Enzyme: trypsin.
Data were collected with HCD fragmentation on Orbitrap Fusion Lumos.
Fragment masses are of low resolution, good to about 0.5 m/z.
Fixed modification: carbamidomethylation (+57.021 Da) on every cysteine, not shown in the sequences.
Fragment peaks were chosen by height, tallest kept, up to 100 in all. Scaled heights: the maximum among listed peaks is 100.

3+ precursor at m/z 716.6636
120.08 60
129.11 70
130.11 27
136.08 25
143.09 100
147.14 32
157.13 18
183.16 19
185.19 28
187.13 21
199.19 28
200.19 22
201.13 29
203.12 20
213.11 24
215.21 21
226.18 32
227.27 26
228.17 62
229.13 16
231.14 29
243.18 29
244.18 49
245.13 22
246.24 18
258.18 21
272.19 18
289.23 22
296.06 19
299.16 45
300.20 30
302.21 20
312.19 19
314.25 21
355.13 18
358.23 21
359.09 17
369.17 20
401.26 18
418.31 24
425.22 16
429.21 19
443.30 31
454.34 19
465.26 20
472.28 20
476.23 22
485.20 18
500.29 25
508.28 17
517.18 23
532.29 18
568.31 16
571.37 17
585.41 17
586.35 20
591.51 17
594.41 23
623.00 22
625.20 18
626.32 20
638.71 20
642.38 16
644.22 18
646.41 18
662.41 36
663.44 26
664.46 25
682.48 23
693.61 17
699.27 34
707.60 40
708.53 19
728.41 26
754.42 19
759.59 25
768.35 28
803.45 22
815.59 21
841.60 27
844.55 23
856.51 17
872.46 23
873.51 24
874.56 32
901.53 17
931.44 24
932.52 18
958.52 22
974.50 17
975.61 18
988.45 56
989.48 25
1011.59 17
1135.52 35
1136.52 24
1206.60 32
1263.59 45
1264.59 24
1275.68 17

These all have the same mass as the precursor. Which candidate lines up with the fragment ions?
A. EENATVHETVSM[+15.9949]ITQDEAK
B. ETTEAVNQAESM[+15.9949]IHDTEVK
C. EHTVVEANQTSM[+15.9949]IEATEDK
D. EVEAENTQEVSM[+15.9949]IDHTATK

Choice B, ETTEAVNQAESM[+15.9949]IHDTEVK. Series b and y, matched ions: 7 for A, 15 for B, 5 for C and 6 for D.

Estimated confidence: 0.99
What each peak is: 129.11 is y1-18 | 147.14 is y1 | 203.12 is a2 | 213.11 is b2-18 | 228.17 is y2-18 | 231.14 is b2 | 314.25 is b3-18 | 358.23 is y3-17 | 476.23 is y4 | 532.29 is b5 | 591.51 is y5 | 638.71 is y11(2+) | 728.41 is y6 | 759.59 is y13(2+) | 841.60 is y7 | 844.55 is y15(2+) | 873.51 is b8 | 988.45 is y8 | 989.48 is y8+i | 1275.68 is y11